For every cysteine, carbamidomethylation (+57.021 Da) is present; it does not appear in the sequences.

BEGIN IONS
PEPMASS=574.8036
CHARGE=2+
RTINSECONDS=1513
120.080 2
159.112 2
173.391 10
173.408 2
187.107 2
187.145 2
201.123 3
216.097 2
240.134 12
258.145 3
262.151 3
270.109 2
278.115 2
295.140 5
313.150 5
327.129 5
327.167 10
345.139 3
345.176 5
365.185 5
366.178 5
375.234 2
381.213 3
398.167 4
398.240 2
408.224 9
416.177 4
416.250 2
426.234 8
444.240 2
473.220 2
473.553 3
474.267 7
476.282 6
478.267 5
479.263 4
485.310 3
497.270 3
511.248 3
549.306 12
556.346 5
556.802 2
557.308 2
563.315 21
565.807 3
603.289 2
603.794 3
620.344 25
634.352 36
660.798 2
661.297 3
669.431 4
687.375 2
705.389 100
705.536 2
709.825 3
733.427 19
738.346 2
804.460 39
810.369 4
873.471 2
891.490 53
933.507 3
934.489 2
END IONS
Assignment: AGSEALAAIM(+15.99)AK - firm
Mods: oxidation on M10; Molecular formula: C48H85N13O17S; Intensity explained: 28%; Cleavages seen: 7 of 11; Protein: Gluconate 5-dehydrogenase (gno, A0A0D8FTQ0); Protein's organism: Ferrimicrobium acidiphilum; Neutral mass: 1147.593 Da
Fragment annotation: 201.123 (y2-NH3), 216.097 (b3), 327.129 (b4-H2O), 345.139 (b4), 365.185 (y3), 398.167 (b5-H2O), 416.177 (b5), 478.267 (y4), 485.310 (y5-CH4SO), 511.248 (b6-H2O), 549.306 (y5), 556.346 (y6-CH4SO), 620.344 (y6), 669.431 (y7-CH4SO), 733.427 (y7), 804.460 (y8), 933.507 (y9)
Apparently also in the isolation window: GSISVAASTLSR (2+), giving 258.145 (b3), 262.151 (y2), 345.176 (b4), 375.234 (y3), 476.282 (y4), 563.315 (y5), 634.352 (y6), 705.389 (y7), 891.490 (y9)

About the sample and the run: Origin (species): Ferrimicrobium acidiphilum DSM 19497. Recorded for this sample: run type: fraction series; strain: DSM 19497; material: cells; fraction: basic reverse phase fraction 10. Digestion protease: trypsin. Tandem mass spectra were obtained on Orbitrap Fusion by means of HCD fragmentation.